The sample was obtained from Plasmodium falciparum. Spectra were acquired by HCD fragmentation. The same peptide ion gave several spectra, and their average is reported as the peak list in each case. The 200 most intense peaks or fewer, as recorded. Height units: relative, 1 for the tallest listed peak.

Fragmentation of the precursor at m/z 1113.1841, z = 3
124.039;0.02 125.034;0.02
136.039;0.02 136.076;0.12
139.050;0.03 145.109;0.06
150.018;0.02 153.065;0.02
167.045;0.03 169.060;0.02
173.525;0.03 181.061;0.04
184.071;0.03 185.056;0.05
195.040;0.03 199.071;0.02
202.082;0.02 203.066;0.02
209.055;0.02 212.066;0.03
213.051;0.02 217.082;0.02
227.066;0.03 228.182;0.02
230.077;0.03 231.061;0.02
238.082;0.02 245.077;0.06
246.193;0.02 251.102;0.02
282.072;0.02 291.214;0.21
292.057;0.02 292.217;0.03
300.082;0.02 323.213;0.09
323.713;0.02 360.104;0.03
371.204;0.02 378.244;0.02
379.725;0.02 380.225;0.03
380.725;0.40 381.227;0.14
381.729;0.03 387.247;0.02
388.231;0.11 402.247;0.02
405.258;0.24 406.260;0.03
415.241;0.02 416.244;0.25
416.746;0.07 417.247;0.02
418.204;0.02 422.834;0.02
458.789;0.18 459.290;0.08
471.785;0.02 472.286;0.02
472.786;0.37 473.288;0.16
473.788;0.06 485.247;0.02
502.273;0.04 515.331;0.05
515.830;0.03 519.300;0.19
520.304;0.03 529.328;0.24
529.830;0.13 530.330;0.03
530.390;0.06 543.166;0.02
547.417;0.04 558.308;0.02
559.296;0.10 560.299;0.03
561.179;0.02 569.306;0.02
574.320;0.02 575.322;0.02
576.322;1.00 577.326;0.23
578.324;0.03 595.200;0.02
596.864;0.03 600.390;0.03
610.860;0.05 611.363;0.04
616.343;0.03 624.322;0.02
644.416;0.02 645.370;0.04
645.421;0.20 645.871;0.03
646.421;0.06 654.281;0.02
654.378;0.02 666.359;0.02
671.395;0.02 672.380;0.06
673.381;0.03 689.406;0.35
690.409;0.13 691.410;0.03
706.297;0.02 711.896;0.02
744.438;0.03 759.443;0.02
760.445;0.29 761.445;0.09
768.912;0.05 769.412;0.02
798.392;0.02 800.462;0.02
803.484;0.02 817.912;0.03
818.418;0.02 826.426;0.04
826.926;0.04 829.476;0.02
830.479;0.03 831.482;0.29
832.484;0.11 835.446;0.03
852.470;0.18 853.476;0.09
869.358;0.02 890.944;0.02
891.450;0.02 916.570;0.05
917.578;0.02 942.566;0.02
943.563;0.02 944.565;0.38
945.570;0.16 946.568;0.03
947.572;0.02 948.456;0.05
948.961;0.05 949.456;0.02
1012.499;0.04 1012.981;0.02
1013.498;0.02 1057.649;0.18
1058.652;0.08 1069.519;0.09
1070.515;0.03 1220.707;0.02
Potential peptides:
- [iTRAQ4plex]-LK[iTRAQ4plex]DDALLYSNDDEDEDEGC[Carbamidomethyl]YLGNNK[iTRAQ4plex], firm, 99%
PTMs: an iTRAQ 4-plex tag on the N-terminus, an iTRAQ 4-plex tag on K2, carbamidomethylation on C19 and an iTRAQ 4-plex tag on K25; Calculated mass: 3336.5305 Da; Matched intensity: 84%
Labelled peaks:
291.214 y1+
405.258 y2+
519.300 y3+
576.322 y4+
689.406 y5+
852.470 y6+
1012.499 y7+
1069.519 y8+
530.390 b2+
645.421 b3+
323.213 b3++
760.445 b4+
380.725 b4++
831.482 b5+
416.244 b5++
944.565 b6+
472.786 b6++
1057.649 b7+
529.328 b7++
1220.707 b8+
610.860 b8++
654.378 b9++
768.912 b11++
826.426 b12++
890.944 b13++
948.456 b14++
1012.981 b15++
387.247 y2-H2O+
388.231 y2-NH3+
502.273 y3-NH3+
558.308 y4-H2O+
559.296 y4-NH3+
672.380 y5-NH3+
835.446 y6-NH3+
645.370 b9-H2O++
817.912 b12-NH3++
803.484 a5+
916.570 a6+
184.071 SN-H2O internal
202.082 SN internal
203.066 DD-CO internal
217.082 DE-CO internal
227.066 DE-H2O internal
230.077 ND internal
231.061 DD internal
245.077 DE internal
251.102 YS internal
360.104 DDE internal
136.076 Y immonium
145.109 tag ion
292.217 y1+ M+1
323.713 b3++ M+1
381.227 b4++ M+1
381.729 b4++ M+2
406.260 y2+ M+1
416.746 b5++ M+1
417.247 b5++ M+2
473.288 b6++ M+1
473.788 b6++ M+2
520.304 y3+ M+1
529.830 b7++ M+1
530.330 b7++ M+2
560.299 y4-NH3+ M+1
577.326 y4+ M+1
578.324 y4+ M+2
611.363 b8++ M+1
645.871 b9-H2O++ M+1
646.421 b3+ M+1
673.381 y5-NH3+ M+1
690.409 y5+ M+1
691.410 y5+ M+2
761.445 b4+ M+1
769.412 b11++ M+1
818.418 b12-NH3++ M+1
826.926 b12++ M+1
832.484 b5+ M+1
853.476 y6+ M+1
891.450 b13++ M+1
917.578 a6+ M+1
945.570 b6+ M+1
946.568 b6+ M+2
947.572 b6+ M+3
948.961 b14++ M+1
949.456 b14++ M+2
1013.498 b15++ M+1
1058.652 b7+ M+1
1070.515 y8+ M+1